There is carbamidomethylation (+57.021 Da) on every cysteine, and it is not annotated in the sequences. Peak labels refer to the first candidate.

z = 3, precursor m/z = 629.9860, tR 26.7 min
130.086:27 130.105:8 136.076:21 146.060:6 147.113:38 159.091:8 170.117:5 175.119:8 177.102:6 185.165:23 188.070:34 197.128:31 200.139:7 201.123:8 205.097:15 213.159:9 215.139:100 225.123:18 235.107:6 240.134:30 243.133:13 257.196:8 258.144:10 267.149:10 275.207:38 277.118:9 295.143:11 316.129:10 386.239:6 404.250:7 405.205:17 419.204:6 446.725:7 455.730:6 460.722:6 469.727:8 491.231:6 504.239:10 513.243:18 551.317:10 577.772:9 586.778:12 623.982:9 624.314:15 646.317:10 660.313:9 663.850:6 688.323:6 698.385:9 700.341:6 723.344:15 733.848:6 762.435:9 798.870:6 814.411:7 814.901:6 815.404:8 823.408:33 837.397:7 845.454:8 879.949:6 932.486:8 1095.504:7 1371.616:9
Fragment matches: 215.139 = a2 | 275.207 = y2 | 147.113 = y1 | 823.408 = y13^2 | 240.134 = int(EK-H2O) | 130.086 = y1-NH3 | 225.123 = b2-H2O | 513.243 = b9-H2O^2 | 205.097 = int(GF) | 624.314 = parent-NH3^3 | 243.133 = b2 | 586.778 = b10-H2O^2 | 295.143 = int(FF) | 267.149 = int(FF-CO) | 258.144 = int(EK) | 551.317 = y4 | 660.313 = b11-H2O^2 | 623.982 = parent-H2O^3 | 277.118 = int(FE) | 698.385 = y5 | 257.196 = y2-H2O | 815.404 = y13-NH3^2 isotope | 845.454 = y6 | 469.727 = b8-H2O^2 | 932.486 = y7 | 404.250 = y3 | 837.397 = b7-H2O | 386.239 = y3-H2O | 879.949 = y14^2 | 700.341 = b6-H2O | 235.107 = int(SF) | 663.850 = y10^2 | 814.901 = y13-NH3^2 | 419.204 = b7-H2O^2 | 177.102 = int(GF-CO) | 733.848 = b12-H2O^2
Peptide call: ELGFDRHTSFFFEKK
Estimated probability: 0.99
Mods: none
Molecular formula: C89H126N22O24
Monoisotopic mass: 1886.9315 Da
Backbone bonds with an ion: 10 of 14
Taxon: Roseburia intestinalis

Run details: Source organism: Roseburia intestinalis L1-82. The study asks how the gut Firmicute Roseburia intestinalis degrades dietary β-mannans. Cultures grown on YCFA with glucose or acetylated galactoglucomannan (AcGGM) as sole carbon source were compared by label-free proteomics of gel-fractionated proteins. Sample details: strain: L1-82; genome: PRJNA30005; medium: YCFA with 0.5% glucose; time: mid-exponential phase. Digestion of the proteins employed trypsin. These are HCD spectra acquired on Q Exactive.